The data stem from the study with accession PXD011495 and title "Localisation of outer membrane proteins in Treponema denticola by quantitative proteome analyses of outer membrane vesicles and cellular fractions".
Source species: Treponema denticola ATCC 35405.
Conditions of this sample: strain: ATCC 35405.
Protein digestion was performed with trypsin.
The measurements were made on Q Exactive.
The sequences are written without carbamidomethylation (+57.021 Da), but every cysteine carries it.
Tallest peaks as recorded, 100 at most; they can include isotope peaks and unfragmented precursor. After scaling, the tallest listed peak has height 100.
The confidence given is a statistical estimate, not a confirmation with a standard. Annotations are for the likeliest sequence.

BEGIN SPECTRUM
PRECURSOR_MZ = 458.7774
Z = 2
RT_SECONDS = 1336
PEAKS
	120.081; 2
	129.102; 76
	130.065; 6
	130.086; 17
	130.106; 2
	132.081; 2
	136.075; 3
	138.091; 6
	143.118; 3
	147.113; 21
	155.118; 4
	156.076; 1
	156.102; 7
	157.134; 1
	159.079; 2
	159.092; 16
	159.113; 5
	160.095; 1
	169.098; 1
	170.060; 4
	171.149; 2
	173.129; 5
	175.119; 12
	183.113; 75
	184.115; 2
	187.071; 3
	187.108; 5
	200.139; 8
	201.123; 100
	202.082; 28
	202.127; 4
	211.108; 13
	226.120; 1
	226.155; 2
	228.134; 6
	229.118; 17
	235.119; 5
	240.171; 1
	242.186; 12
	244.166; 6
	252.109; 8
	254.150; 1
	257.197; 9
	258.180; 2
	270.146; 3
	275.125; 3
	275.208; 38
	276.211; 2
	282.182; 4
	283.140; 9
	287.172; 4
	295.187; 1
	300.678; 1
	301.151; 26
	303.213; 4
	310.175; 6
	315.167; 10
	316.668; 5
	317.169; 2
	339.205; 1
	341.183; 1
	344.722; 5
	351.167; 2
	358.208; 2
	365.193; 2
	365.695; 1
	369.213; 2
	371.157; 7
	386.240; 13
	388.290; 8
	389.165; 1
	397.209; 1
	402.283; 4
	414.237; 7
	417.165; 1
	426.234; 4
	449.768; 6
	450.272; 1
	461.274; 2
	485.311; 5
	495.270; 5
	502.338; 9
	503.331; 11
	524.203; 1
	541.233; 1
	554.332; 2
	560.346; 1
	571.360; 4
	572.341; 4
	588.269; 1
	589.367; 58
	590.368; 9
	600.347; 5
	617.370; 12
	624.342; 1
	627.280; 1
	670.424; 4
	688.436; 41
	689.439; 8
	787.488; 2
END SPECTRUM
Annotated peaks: 147.113 = y1, 275.208 = y2, 388.290 = y3, 502.338 = y4, 589.367 = y5, 295.187 = y5^2, 688.436 = y6, 344.722 = y6^2, 229.118 = b2, 129.102 = y1-18, 130.086 = y1-17, 257.197 = y2-18, 258.180 = y2-17, 485.311 = y4-17, 571.360 = y5-18, 572.341 = y5-17, 670.424 = y6-18, 211.108 = b2-18, 310.175 = b3-18, 397.209 = b4-18, 624.342 = b6-18, 201.123 = a2, 449.768 = prec-18^2, 159.113 = internal VS-28, 169.098 = internal VS-18, 187.108 = internal VS, 200.139 = internal NI-28, 202.082 = internal SN, 228.134 = internal NI, 242.186 = internal IK, 283.140 = internal VSN-18, 301.151 = internal VSN, 315.167 = internal SNI, 414.237 = internal VSNI, 130.106 = y1-18 M+1, 202.127 = a2 M+1, 276.211 = y2 M+1, 450.272 = prec-18^2 M+1, 590.368 = y5 M+1, 689.439 = y6 M+1
Peptide candidates:
* EVVSNIKK 99%
Modified residues: none
Calculated mass: 915.5389 Da
Bond coverage: 6 of 7
Protein match: DNA-directed RNA polymerase subunit beta' (rpoC, Q73JJ8)
Protein's organism: Treponema denticola
Residues whose order the peaks leave open: E1-V2